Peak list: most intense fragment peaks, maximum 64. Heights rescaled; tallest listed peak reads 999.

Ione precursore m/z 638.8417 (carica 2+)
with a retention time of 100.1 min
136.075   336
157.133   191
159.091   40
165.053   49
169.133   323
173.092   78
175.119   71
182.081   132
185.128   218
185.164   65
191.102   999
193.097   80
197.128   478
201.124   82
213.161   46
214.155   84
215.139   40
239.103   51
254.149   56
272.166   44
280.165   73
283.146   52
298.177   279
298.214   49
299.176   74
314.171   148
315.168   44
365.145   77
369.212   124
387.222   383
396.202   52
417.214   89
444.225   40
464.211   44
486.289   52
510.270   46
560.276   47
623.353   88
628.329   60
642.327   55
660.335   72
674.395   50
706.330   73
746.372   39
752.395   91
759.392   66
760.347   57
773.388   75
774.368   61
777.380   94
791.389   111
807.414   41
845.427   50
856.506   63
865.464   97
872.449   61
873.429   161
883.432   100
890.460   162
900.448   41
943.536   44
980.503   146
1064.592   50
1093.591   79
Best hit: LAELNSYVPVTA, probability 99%
Modified residues: none
Formula: C58H93N13O19
Theoretical neutral mass: 1275.6711 Da
Mass error: -1.7 ppm
Intensity explained: 64%
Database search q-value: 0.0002
From protein: Ubiquitin-like modifier-activating enzyme 1 (Uba1, G3IBG3)
Protein positions: 135-146
Observed mass: 1275.669 Da
Specificity: one end was not made by the enzyme
Order taken from the database: L1-A2, L4-S6, P9-V10, T11-A12
Fragment ions:
136.075   336 (Y immonium)
157.133   191 (a2)
159.091   40 (n/a)
165.053   49 (n/a)
169.133   323 (int VP-CO)
173.092   78 (y2-H2O)
175.119   71 (n/a)
182.081   132 (n/a)
185.128   218 (b2)
185.164   65 (n/a)
191.102   999 (y2)
193.097   80 (n/a)
197.128   478 (int VP)
201.124   82 (int VT)
213.161   46 (n/a)
214.155   84 (n/a)
215.139   40 (n/a)
239.103   51 (n/a)
254.149   56 (n/a)
272.166   44 (n/a)
280.165   73 (int PVT-H2O)
283.146   52 (n/a)
298.177   279 (int PVT)
298.214   49 (n/a)
299.176   74 (n/a)
314.171   148 (b3)
315.168   44 (int LNS)
365.145   77 (int NSY)
369.212   124 (y4-H2O)
387.222   383 (y4)
396.202   52 (n/a)
417.214   89 (n/a)
444.225   40 (n/a)
464.211   44 (int NSYV)
486.289   52 (y5)
510.270   46 (n/a)
560.276   47 (n/a)
623.353   88 (n/a)
628.329   60 (b6)
642.327   55 (n/a)
660.335   72 (n/a)
674.395   50 (n/a)
706.330   73 (n/a)
746.372   39 (n/a)
752.395   91 (n/a)
759.392   66 (n/a)
760.347   57 (n/a)
773.388   75 (b7-H2O)
774.368   61 (b7-NH3)
777.380   94 (n/a)
791.389   111 (b7)
807.414   41 (n/a)
845.427   50 (n/a)
856.506   63 (n/a)
865.464   97 (n/a)
872.449   61 (b8-H2O)
873.429   161 (b8-NH3)
883.432   100 (n/a)
890.460   162 (b8)
900.448   41 (n/a)
943.536   44 (n/a)
980.503   146 (n/a)
1064.592   50 (n/a)
1093.591   79 (n/a)

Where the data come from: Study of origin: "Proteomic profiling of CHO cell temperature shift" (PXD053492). Sampled organism(s): Cricetulus griseus. Proteins were cut into peptides with trypsin. The fragmentation method was HCD, and the measurements were made on Orbitrap Eclipse.